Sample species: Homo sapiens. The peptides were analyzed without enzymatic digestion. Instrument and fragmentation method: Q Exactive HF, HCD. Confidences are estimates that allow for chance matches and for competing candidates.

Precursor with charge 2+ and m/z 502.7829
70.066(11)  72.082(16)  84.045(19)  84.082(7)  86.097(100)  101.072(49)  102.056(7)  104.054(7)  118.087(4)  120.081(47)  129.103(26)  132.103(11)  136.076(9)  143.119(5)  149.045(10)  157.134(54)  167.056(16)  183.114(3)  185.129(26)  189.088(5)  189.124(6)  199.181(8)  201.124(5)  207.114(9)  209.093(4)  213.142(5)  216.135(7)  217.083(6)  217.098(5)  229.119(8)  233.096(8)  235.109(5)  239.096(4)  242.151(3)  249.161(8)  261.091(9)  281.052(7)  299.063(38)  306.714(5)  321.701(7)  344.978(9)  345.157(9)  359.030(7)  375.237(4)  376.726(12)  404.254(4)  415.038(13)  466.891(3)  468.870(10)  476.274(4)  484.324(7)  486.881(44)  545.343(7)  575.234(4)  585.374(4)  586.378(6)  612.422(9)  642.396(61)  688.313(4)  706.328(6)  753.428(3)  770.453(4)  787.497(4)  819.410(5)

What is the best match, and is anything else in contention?
1. FSQPGLRSL, 99%

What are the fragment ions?
70.066,immonium P
84.045,immonium Q-NH3
86.097,immonium L/I
101.072,immonium Q
120.081,immonium F
132.103,y(1)+
201.124,y(2)-H2O+
207.114,a(2)+
217.098,b(2)-H2O+
235.109,b(2)+
321.701,y(6)++
345.157,b(3)-H2O+
375.237,y(3)+
376.726,y(7)-H2O++
545.343,y(5)+
642.396,y(6)+
753.428,y(7)-NH3+
770.453,y(7)+

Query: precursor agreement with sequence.
The computed m/z is 502.7798; the error is therefore +6.1 ppm.

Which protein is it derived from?
TBC1 domain family member 1 (TBC1D1, Q86TI0), residues 236 to 244.

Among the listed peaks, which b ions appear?
b2.

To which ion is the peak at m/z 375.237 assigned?
mz=375.237; ion=y(3)+; description=the last 3 residues (RSL), charge 1+